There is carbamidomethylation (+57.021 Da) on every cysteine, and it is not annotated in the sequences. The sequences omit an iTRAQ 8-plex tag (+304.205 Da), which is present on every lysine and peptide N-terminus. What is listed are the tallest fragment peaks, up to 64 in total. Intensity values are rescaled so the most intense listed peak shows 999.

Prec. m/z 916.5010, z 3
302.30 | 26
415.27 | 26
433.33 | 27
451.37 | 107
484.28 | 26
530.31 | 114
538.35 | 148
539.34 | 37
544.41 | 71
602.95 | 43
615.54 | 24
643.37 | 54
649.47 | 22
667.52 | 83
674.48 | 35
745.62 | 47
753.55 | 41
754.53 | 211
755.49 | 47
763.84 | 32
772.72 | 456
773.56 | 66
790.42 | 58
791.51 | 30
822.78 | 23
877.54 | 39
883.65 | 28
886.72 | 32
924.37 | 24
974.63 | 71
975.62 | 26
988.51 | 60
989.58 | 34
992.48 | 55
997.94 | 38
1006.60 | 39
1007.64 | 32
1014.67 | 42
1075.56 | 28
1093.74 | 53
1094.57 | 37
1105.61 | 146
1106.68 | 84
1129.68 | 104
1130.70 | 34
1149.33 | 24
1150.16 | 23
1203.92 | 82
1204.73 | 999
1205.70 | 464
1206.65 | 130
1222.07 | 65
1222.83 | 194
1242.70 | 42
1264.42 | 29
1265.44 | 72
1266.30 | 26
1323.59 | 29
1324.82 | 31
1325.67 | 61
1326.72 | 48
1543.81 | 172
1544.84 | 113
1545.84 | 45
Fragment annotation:
1204.73 → b8
1205.70 → b8 13C
772.72 → y11++
754.53 → y4
1543.81 → y11
538.35 → y2
1105.61 → b7
1544.84 → y11 13C
451.37 → y1
1129.68 → y7
1106.68 → b7 13C
667.52 → y3
974.63 → b6-H2O
992.48 → b6
755.49 → y4 13C
745.62 → b4
1242.70 → y8
1014.67 → y6
753.55 → b11++
877.54 → a5
539.34 → y2 13C
674.48 → b3
1130.70 → y7 13C
649.47 → y3-H2O
Leading candidate: QLQACSLVPGFIDIFSESK
Estimated probability: 99%
Modified residues: only the fixed ones; Formula: C110[13C]14H199N29[15N]2O36S; Monoisotopic mass: 2746.4825 Da; Observed mass: 2746.481 Da

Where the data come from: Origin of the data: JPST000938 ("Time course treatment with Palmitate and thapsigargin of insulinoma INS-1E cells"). The sample was taken from Rattus rattus. Experimental condition: material: INS-1E insulinoma cells; strain: INS-1E. Proteins were digested with trypsin. The mass spectrometer used was LTQ Orbitrap Velos, with CID as the fragmentation method. Fragments were measured at unit resolution, so match them within 0.5 m/z.